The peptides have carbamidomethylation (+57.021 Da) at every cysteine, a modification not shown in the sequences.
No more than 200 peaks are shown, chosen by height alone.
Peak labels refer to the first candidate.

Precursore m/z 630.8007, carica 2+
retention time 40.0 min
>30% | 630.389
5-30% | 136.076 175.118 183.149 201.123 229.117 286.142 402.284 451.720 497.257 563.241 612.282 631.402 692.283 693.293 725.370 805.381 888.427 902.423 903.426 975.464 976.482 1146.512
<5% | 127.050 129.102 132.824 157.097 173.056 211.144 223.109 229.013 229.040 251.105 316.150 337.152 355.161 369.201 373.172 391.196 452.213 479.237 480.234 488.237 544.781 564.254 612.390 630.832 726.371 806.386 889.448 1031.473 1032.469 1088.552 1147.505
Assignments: 136.08 (Y immonium); 173.06 (b2); 175.12 (y1); 201.12 (internal-LS); 223.11 (internal-SY-CO); 229.12 (internal-DL); 251.11 (internal-SY); 286.14 (b3); 316.15 (internal-DLS); 355.16 (b4-H2O); 369.20 (y3); 373.17 (b4); 479.24 (y8-H2O++); 480.23 (y4-NH3); 488.24 (y8++); 497.26 (y4); 544.78 (y9++); 612.28 (y5); 725.37 (y6); 726.37 (y6 isotope); 888.43 (y7); 975.46 (y8); 1088.55 (y9)
Best match: GDLSYLDQGHR
Match confidence: 0.99
Modified residues: none | Precursor mass error: -2.1 ppm | Cleavages seen: 8 of 10 | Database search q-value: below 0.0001 | Taxon: Homo sapiens | Observed mass: 1259.587 Da | Order not shown by the fragments: G1-D2, G9-H10

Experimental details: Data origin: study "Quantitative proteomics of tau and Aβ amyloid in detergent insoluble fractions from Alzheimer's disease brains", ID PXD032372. Material from Homo sapiens was analysed. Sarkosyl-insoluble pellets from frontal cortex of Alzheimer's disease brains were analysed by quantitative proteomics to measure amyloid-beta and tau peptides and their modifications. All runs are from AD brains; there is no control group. Experimental condition: material: frontal cortex; clinical group: Alzheimer's disease. The digestion used trypsin. Which instrument and fragmentation? Orbitrap Eclipse and HCD.